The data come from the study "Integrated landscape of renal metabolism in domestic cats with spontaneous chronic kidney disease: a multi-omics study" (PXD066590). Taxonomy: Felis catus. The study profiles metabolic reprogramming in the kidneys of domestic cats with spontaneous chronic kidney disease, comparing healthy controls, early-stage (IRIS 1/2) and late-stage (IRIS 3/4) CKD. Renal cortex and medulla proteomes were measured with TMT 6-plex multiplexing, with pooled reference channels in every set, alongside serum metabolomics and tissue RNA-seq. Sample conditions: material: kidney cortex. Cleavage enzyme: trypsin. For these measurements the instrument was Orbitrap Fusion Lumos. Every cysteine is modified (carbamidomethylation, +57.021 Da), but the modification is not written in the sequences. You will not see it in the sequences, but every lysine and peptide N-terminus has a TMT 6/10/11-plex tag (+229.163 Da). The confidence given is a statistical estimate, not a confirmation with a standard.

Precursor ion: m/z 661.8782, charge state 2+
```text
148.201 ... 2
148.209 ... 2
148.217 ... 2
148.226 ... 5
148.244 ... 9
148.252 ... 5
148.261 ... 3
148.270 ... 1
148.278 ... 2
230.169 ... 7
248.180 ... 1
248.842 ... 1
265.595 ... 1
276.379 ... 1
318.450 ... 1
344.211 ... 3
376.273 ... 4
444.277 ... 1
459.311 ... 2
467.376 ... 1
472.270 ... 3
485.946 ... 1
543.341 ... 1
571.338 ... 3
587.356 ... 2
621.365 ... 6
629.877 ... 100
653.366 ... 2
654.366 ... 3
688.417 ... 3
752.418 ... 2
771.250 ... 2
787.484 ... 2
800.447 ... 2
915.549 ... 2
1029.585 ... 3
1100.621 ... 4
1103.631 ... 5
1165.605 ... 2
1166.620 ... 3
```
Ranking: {"NQVTQM[+15.9949]K": "probable"}
Modified residues: oxidation on M6; Chemical formula: C50[13C]8H101N13[15N]2O17S; Error: -0.8 ppm; Protein: C-1-tetrahydrofolate synthase, cytoplasmic (MTHFD1, A0ABI8A560); Protein positions: 22-28; Organism: Felis catus; Neutral mass: 1321.742 Da
Peak identities: 376.273 = y1 +K, 752.418 = y4 +TQM[+15.9949], 344.211 = b1 +N, 472.270 = b2 +Q, 571.338 = b3 +V, 800.447 = b5 +TQ, 459.311 = y2-CH4SO, 688.417 = y4-CH4SO, 787.484 = y5-CH4SO, 915.549 = y6-CH4SO, 654.366 = b4-H2O, 444.277 = a2, 543.341 = a3, 629.877 = precursor-CH4SO^2, 653.366 = precursor-NH3^2, 230.169 = intact tag